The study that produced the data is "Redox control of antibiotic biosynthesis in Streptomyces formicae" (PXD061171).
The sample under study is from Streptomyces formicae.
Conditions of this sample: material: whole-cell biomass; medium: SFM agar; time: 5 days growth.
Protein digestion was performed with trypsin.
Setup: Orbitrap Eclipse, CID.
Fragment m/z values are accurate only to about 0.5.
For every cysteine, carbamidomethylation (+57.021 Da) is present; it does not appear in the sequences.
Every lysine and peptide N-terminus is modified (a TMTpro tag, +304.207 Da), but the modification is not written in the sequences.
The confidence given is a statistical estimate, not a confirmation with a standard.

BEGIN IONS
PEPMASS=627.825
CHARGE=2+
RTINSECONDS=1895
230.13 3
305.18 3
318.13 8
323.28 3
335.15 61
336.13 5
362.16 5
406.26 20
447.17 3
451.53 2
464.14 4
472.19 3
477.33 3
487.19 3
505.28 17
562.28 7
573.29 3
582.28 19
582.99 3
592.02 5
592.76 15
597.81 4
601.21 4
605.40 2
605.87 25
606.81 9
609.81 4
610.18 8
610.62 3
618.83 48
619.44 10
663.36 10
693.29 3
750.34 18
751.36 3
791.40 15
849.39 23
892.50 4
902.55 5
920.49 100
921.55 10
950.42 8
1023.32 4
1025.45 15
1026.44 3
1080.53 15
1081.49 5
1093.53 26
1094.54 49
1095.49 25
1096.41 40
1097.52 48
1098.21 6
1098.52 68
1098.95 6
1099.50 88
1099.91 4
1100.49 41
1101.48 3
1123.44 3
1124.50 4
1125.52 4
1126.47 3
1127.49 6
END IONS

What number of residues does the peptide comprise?
The peptide is 8 residues long.

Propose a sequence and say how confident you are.
TVGTQECR
Confidence: very high

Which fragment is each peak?
318.13 y2-NH3, 335.15 y2, 406.26 b1, 447.17 y3-NH3, 464.14 y3, 477.33 a2, 505.28 b2, 562.28 b3, 618.83 precursor-H2O²⁺, 663.36 b4, 693.29 y5, 750.34 y6, 751.36 y6 13C, 791.40 b5, 849.39 y7, 892.50 a6, 902.55 b6-H2O, 920.49 b6, 921.55 b6 13C, 1080.53 b7, 1081.49 b7 13C

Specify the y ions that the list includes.
y2, y3, y5, y6 and y7.

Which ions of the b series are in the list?
b1, b2, b3, b4, b5, b6 and b7.

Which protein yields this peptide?
Aminopeptidase (KY5_1803c, A0A291Q4Z8), residues 222 to 229.

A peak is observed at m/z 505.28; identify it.
At m/z 505.28 the ion is b2, which denotes the first 2 residues (TV), charge 1+.